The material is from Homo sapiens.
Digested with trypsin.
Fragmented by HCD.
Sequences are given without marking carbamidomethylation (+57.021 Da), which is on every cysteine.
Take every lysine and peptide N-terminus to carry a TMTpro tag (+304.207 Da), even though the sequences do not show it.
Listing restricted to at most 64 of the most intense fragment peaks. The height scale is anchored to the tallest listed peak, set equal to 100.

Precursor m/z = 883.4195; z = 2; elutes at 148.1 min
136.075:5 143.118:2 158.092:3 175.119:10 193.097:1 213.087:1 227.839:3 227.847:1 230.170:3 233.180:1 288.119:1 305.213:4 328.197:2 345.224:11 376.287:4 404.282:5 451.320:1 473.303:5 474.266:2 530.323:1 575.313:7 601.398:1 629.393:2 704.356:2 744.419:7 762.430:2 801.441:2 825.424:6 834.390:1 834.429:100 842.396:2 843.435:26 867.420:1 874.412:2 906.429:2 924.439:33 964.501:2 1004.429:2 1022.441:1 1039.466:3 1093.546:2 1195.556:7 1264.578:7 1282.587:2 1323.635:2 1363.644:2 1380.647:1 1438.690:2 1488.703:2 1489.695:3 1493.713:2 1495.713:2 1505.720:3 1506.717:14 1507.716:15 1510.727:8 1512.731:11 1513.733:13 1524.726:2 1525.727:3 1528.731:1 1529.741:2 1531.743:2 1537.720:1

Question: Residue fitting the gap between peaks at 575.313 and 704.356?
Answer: Difference 129.043, in line with glutamate (E) (residue mass 129.043).

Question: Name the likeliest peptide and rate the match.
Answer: VS[Phospho]GVDGYETEGIR, 0.99

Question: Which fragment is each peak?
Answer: 136.075 is imm(Y), 158.092 is y1-NH3, 175.119 is y1, 288.119 is internal TEG, 305.213 is intact tag, 328.197 is y3-NH3, 345.224 is y3, 376.287 is a1, 404.282 is b1, 473.303 is b2-H3PO4, 474.266 is y4, 530.323 is b3-H3PO4, 575.313 is y5, 629.393 is b4-H3PO4, 704.356 is y6, 744.419 is b5-H3PO4, 801.441 is b6-H3PO4, 834.429 is p-H3PO4^2+, 842.396 is b5, 867.420 is y7, 874.412 is p-H2O^2+, 906.429 is y8-H2O, 924.439 is y8, 964.501 is b7-H3PO4, 1022.441 is y9-NH3, 1039.466 is y9, 1093.546 is b8-H3PO4, 1195.556 is y11, 1264.578 is y12-H3PO4, 1323.635 is b10-H3PO4, 1380.647 is b11-H3PO4